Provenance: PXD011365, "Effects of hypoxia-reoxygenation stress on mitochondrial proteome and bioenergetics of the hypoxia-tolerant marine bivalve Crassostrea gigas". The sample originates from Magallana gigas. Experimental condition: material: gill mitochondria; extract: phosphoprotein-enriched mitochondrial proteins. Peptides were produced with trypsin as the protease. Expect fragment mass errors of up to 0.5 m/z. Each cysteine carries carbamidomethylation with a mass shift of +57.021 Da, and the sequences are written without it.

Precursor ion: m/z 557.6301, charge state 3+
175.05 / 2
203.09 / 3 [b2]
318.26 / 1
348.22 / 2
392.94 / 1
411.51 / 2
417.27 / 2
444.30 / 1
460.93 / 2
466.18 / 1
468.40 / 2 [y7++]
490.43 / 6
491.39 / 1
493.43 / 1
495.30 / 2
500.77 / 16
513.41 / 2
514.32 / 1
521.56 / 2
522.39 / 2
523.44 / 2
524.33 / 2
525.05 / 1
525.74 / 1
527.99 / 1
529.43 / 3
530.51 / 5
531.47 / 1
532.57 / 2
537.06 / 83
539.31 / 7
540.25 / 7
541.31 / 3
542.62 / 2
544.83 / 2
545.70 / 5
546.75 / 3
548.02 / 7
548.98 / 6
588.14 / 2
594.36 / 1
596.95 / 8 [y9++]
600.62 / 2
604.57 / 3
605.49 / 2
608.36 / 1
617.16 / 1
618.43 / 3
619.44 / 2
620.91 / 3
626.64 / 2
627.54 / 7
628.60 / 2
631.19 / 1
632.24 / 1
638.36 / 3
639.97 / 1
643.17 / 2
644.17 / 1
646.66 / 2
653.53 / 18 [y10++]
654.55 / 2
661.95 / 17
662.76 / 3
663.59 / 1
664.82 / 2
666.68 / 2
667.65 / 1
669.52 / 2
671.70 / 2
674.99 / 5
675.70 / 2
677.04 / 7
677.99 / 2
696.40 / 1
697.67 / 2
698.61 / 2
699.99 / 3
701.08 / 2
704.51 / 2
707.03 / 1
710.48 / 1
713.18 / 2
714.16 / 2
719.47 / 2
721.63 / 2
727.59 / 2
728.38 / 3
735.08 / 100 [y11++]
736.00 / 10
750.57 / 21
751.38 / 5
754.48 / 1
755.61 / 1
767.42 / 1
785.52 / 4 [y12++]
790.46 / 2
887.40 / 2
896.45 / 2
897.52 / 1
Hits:
  TTYLQELIDKYQR	0.99
Molecular formula: C75H119N19O24 | Calculated mass: 1669.8675 Da | Error: +0.6 ppm | Cleavages seen: 5 of 12 | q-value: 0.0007 | Order not shown by the fragments: Q5-E6, L7-R13